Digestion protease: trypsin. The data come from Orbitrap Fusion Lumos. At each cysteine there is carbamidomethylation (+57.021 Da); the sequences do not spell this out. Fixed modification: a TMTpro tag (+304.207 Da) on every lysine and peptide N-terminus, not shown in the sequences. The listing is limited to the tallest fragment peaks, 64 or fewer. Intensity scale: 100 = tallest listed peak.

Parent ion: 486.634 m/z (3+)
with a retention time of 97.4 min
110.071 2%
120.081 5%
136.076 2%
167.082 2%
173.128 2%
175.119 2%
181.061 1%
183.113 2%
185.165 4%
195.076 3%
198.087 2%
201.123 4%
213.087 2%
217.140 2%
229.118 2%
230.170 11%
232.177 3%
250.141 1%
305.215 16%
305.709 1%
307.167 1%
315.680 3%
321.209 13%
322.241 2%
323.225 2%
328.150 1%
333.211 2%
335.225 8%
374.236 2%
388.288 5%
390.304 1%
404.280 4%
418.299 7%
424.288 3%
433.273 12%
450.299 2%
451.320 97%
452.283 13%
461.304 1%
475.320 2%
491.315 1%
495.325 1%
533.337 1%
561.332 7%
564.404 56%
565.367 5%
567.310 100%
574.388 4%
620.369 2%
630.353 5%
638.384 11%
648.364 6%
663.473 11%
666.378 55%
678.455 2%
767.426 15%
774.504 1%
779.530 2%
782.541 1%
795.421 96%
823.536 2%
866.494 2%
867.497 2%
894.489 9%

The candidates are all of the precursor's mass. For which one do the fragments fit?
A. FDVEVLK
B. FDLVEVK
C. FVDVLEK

A (FDVEVLK). Totals of matched b and y ions: 8 for A, 3 for B and 3 for C.

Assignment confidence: 98%
Matched peaks:
  120.081 Imm-F
  201.123 internal VE-CO
  229.118 internal VE
  305.215 intact tag
  424.288 a1
  451.320 y1
  452.283 b1
  564.404 y2
  567.310 b2
  638.384 a3
  648.364 b3-H2O
  663.473 y3
  666.378 b3
  767.426 a4
  774.504 y4-H2O
  795.421 b4
  866.494 a5
  867.497 a5 iso1
  894.489 b5